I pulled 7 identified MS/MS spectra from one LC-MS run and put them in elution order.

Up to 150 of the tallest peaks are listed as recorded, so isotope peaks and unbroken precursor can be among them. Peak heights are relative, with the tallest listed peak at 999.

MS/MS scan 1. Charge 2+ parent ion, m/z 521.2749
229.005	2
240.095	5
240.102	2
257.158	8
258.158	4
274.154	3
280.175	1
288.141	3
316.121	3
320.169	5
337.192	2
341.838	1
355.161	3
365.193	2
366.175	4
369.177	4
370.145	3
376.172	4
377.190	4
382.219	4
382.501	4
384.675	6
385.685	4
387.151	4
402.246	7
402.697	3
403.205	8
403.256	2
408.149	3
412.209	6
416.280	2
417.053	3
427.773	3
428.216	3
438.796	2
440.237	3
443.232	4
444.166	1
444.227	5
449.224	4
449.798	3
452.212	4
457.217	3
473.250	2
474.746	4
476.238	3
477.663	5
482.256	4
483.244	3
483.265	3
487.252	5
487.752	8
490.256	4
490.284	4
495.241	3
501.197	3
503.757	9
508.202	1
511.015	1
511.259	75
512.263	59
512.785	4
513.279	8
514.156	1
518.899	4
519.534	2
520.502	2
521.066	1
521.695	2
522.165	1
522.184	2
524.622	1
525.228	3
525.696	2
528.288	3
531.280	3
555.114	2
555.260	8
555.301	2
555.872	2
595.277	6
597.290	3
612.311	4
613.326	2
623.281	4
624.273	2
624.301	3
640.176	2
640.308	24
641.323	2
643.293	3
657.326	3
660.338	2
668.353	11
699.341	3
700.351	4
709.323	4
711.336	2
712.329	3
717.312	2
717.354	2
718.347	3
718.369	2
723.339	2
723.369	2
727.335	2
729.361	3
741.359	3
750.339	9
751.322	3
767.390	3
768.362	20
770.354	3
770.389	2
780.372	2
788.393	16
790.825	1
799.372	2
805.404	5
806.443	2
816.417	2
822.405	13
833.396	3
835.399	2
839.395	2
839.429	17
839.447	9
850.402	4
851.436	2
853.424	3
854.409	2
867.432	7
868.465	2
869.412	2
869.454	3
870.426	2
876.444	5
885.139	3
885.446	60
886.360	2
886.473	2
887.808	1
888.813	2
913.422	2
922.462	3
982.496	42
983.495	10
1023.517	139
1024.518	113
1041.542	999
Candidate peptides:
1. RPAGEEQVR (confidence 0.90)
Modified residues: none | Error: -1.0 ppm | Protein: ATP-dependent nuclease subunit B AddB (addB, A0A0H3CC48)
Interpreted peaks:
ion	m/z
precursor	1041.542
b5	511.259
y8	885.446
b6	640.308
b7	768.362
y7	788.393
y4-H2O	513.279
b8	867.432
y3	402.246
a6	612.311
b7-NH3(2+)	376.172
b4	382.219
b6-NH3	623.281
b8-NH3	850.402
y6-H2O	699.341
b4-NH3	365.193
y6	717.354
y5	660.338
y7-H2O	770.389

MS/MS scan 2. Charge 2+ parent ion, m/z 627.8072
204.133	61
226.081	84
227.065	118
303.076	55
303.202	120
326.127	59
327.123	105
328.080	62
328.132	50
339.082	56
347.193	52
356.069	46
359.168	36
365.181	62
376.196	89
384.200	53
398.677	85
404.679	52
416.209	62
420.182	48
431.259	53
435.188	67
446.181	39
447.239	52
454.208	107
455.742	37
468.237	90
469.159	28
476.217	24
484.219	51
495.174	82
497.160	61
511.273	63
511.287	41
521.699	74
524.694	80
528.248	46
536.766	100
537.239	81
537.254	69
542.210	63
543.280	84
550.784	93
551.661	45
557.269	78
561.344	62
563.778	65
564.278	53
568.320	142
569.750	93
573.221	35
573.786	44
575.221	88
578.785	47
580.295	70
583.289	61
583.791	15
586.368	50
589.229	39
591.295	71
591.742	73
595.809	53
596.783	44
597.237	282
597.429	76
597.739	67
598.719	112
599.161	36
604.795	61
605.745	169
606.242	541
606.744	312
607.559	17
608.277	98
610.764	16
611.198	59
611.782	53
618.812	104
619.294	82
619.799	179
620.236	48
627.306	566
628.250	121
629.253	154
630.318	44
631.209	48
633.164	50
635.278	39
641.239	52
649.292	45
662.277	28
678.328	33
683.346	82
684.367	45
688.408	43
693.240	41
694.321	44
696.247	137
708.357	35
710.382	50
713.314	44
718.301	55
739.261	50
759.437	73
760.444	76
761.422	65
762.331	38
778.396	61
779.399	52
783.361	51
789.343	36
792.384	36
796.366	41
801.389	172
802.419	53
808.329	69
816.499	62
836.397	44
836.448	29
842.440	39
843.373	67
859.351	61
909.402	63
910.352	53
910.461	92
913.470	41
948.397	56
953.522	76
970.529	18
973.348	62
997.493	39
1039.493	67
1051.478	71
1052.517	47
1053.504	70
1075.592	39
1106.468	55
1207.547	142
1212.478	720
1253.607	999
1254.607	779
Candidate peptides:
1. GASENLDHQVGK (confidence 0.90)
Modified residues: none | Error: -0.1 ppm | Protein: Bacterial conjugation protein, ATP binding domain trwB (trwB, A0A0H3C4S0)
Interpreted peaks:
ion	m/z
precursor	1254.607
y5	568.320
y3	303.202
precursor-NH3(2+)	619.294
y6	683.346
b10	1051.478
y10(2+)	563.778
y2	204.133
y4	431.259
y10(2+) isotope	564.278
y8(2+)	455.742

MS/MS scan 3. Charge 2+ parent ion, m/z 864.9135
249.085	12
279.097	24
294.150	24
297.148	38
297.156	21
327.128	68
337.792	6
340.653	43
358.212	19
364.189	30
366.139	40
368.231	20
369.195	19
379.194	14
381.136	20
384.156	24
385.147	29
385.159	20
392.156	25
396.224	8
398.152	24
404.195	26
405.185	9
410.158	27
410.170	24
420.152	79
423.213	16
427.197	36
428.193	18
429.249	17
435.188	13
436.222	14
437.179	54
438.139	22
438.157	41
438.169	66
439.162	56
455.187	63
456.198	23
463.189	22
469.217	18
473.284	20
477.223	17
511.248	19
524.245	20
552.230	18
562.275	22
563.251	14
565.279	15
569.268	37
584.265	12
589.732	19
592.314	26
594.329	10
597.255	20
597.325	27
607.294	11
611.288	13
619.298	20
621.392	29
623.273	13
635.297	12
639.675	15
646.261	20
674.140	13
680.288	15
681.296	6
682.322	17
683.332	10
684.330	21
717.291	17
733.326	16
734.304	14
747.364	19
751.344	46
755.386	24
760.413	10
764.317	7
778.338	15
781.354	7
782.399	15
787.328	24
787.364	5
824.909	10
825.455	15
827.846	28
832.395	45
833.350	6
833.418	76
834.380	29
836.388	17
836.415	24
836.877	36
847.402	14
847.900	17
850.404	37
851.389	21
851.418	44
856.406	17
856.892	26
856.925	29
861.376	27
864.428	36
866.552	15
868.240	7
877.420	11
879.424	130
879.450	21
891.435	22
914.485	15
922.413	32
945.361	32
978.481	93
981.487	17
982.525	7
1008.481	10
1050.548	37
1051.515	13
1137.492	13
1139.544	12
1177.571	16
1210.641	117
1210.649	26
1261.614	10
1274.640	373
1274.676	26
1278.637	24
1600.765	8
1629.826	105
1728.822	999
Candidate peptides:
1. GPNDAPQAVGTEVAQM[+15.9949]K (confidence 0.99)
Modified residues: oxidation on M16 | Error: -1.4 ppm | Protein: Cell division protein FtsN (ftsN, B8GX61)
Interpreted peaks:
ion	m/z
precursor	1728.822
y12	1274.640
y8	879.424
y12-CH4SO	1210.641
y9	978.481
int(PND)	327.128
b5	455.187
b5-H2O	437.179
b8	751.344
b9-H2O	832.395
b5-NH3	438.157
b4-H2O	366.139
b9	850.404
y3-H2O	404.195
y5	592.314
y2	294.150
b4	384.156
y16(2+)	836.415
int(APQ)	297.156
y3-CH4SO	358.212
y4-CH4SO	429.249
precursor-NH3(2+)	856.406
y11	1177.571
b8-H2O	733.326
b7	680.288
b8-NH3	734.304
b11	1008.481
y3-NH3	405.185
int(PQAV)	396.224
b7 isotope	681.296

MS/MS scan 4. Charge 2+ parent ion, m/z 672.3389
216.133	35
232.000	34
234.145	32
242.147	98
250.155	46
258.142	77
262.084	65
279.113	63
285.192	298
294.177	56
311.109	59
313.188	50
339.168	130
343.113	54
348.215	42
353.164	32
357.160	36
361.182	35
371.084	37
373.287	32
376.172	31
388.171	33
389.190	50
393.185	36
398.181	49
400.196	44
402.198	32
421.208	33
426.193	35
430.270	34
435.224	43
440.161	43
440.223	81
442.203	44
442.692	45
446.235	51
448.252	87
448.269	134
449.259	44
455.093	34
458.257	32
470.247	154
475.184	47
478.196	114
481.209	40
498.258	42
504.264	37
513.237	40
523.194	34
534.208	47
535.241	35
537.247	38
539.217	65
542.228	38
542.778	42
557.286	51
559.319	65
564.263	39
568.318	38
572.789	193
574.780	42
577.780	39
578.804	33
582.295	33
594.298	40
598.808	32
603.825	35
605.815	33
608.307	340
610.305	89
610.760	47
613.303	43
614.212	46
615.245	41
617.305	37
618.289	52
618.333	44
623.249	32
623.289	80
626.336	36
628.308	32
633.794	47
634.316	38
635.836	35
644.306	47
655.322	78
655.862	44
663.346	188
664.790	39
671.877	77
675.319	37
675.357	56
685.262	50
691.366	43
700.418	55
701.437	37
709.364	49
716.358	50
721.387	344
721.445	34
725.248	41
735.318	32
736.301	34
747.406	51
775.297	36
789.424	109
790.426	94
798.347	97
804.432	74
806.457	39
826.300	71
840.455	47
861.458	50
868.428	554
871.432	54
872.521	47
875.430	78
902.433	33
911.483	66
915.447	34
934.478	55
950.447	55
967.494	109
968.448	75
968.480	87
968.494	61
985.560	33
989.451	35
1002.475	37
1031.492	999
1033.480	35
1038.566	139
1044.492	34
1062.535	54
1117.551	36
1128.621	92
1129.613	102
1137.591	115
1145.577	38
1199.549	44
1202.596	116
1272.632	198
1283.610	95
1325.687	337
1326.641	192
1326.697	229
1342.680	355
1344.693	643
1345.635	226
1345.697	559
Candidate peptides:
1. AAGLYM[+15.9949]IC[+57.0215]TISK (confidence 0.99)
Modified residues: oxidation on M6 and carbamidomethylation on C8 | Error: +0.6 ppm | Protein: Branched-chain-amino-acid aminotransferase (ilvE, A0A0H3CB77)
Interpreted peaks:
ion	m/z
y8	1031.492
y7	868.428
y6	721.387
y5	608.307
a4	285.192
y11	1272.632
y9(2+)	572.789
y4	448.269
y10-CH4SO	1137.591
y8-CH4SO	967.494
b6	623.289
y7-CH4SO	804.432
y8-CH4SO isotope	968.494
b4	313.188
int(GLYM[+15.9949])	481.209
y2-H2O	216.133
y4-H2O	430.270
y2	234.145
y11-NH3(2+)	628.308

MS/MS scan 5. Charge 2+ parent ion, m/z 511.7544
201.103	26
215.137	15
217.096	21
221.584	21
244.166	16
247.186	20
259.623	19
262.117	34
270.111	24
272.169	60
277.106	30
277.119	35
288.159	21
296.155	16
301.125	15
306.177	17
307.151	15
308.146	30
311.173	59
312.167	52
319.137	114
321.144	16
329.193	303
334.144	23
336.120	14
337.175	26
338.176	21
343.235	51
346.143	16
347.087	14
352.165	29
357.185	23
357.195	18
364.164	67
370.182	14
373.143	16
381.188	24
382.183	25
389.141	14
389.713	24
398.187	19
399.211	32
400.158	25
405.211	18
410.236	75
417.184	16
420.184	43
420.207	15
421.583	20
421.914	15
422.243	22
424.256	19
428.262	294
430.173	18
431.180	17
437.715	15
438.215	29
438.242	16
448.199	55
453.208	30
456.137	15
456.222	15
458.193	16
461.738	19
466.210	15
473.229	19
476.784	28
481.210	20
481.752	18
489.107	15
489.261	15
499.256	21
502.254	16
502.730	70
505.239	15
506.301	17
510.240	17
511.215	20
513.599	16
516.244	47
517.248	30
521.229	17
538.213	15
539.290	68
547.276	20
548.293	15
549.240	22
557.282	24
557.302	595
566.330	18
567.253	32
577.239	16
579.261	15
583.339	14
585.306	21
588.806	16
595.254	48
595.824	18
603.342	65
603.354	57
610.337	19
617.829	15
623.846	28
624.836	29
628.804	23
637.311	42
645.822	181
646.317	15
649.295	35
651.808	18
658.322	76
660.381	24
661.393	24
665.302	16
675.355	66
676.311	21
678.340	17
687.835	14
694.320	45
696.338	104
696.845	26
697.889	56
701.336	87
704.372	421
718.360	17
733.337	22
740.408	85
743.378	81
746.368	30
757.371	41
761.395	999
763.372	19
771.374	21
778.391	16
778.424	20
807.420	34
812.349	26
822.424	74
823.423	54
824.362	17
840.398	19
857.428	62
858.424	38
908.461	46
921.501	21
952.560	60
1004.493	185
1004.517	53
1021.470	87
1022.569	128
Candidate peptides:
1. GGFGFEVGPR (confidence 0.99)
Modified residues: none | Error: -3.8 ppm | Protein: NAD(P)H-quinone reductase (CCNA_00279, A0A0H3C375)
Interpreted peaks:
ion	m/z
y7	761.395
y5	557.302
y6	704.372
y3	329.193
y4	428.262
b4	319.137
y7-H2O	743.378
y5-H2O	539.290
y2	272.169
b5-H2O	448.199
y3-NH3	312.167
b6	595.254
y8	908.461
b7	694.320
int(FE)	277.119
b3	262.117
a6	567.253
a5	438.215
int(FGF)	352.165
b8-H2O	733.337
b7-H2O	676.311
int(FGFE)	481.210
b6-H2O	577.239
b4-H2O	301.125
b5	466.210
Likely interfering peptide: AAMPNVVLHPYPVK (3+, m/z 512.62): y3 343.235, y4 506.301, y5 603.354, y6 740.408, y8 952.560

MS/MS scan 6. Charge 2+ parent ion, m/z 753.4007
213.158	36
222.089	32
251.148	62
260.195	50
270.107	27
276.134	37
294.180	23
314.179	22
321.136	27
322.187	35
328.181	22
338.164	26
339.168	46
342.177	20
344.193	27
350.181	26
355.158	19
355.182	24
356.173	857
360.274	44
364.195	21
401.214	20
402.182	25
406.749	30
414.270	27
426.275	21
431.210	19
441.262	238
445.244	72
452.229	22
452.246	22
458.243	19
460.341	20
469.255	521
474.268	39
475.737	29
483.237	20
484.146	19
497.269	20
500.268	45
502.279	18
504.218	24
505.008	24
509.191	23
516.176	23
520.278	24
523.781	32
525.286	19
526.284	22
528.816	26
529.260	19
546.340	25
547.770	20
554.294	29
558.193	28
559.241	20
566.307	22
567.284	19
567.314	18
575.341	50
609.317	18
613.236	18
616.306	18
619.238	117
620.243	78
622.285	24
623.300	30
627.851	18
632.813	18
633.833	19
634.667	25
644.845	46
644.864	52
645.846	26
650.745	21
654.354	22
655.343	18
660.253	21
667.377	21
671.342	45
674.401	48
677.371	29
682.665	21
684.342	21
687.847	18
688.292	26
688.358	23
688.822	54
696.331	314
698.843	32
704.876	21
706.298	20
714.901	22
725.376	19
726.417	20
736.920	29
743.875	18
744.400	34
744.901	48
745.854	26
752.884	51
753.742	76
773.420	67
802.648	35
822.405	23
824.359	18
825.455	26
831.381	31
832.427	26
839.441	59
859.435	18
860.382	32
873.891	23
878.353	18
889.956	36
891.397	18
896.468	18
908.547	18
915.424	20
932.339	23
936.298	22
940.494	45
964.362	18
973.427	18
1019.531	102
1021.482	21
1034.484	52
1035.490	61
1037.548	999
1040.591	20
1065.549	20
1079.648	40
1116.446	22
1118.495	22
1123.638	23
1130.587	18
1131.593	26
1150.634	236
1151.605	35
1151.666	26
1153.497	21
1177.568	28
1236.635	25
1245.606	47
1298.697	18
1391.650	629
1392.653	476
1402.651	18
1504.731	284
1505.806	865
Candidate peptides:
1. FAHLPTPLEPMPR (confidence 0.90)
Modified residues: none | Error: +0.5 ppm | Protein: D-cysteine desulfhydrase (CCNA_02112, A0A0H3CB47)
Interpreted peaks:
ion	m/z
y9	1037.548
precursor	1505.806
b3	356.173
b4	469.255
a4	441.262
y10	1150.634
y9-H2O	1019.531
y7	839.441
precursor-NH3(2+)	744.901
y4	500.268
y12-NH3(2+)	671.342
y8	940.494
int(AHL)	322.187
precursor-H2O(2+)	744.400
b3-H2O	338.164
y7-NH3	822.405
a3	328.181
b5	566.307
y4-NH3	483.237
y6-NH3	725.376

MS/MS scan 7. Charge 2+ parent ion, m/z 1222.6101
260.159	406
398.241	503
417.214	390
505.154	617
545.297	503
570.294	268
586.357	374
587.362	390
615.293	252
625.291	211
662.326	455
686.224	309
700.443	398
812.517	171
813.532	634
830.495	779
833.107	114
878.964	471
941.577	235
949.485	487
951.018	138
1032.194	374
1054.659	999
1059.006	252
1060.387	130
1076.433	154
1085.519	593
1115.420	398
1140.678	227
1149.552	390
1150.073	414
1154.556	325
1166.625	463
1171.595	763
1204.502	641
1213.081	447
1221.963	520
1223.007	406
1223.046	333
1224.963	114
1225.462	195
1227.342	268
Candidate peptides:
1. KATLTALLEIDAAGGDDDEPTSIQ (confidence 0.90)
Modified residues: none | Error: +3.7 ppm | Protein: Lon endopeptidase-related protein (CCNA_00108, A0A0H3C586)
Interpreted peaks:
ion	m/z
b10	1054.659
y12	1204.502
y5	545.297
y2	260.159
b23(2+)	1149.552
b6	586.357
b9	941.577
b8	812.517
y10	1076.433

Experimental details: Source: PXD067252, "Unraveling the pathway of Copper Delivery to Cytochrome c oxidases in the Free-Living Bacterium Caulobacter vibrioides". Source species: Caulobacter vibrioides NA1000. Recorded for this sample: strain: NA1000; material: whole cells. Digestion was done with trypsin. MS instrument: timsTOF Pro.